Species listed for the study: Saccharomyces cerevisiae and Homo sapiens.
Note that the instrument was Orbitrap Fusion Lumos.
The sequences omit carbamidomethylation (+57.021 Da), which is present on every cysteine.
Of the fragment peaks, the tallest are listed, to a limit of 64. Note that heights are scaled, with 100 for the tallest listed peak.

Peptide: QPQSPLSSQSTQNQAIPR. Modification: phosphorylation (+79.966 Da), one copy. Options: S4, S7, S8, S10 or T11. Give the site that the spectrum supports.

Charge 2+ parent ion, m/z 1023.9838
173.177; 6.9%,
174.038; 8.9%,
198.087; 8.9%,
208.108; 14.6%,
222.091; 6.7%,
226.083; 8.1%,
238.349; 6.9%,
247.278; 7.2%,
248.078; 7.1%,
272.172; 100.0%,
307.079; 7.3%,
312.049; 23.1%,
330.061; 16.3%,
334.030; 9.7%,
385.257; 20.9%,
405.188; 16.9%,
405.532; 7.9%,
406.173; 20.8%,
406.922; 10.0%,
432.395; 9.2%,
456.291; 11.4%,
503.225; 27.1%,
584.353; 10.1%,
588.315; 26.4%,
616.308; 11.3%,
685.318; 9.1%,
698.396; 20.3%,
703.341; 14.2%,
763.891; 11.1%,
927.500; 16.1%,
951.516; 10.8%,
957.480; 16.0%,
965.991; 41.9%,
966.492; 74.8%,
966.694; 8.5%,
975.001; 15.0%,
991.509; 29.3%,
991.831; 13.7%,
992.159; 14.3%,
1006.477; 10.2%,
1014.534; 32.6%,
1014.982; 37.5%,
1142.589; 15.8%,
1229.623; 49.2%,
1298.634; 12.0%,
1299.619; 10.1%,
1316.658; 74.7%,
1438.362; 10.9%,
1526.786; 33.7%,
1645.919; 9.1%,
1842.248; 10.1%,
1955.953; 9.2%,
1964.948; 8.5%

The ions y14++ at 763.891, y12 at 1316.658 and y14 at 1526.786 fit S4 and not S7. Supporting ion data: y11 at 1229.623, y12 at 1316.658 and y14 at 1526.786. Fit: S4, not S8. The evidence from y11 at 1229.623, y12 at 1316.658 and y14 at 1526.786 fits S4 and not S10. S4 is the site: QPQS[Phospho]PLSSQSTQNQAIPR.

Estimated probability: 99%
Explained peaks: b2-H2O at 208.108, y2 at 272.172, y3 at 385.257, y4 at 456.291, y5 at 584.353, y6 at 698.396, y14++ at 763.891, y8 at 927.500, p-H3PO4++ at 975.001, y9 at 1014.534, p-H2O++ at 1014.982, y10 at 1142.589, y11 at 1229.623, y12-H2O at 1298.634, y12-NH3 at 1299.619, y12 at 1316.658, y14 at 1526.786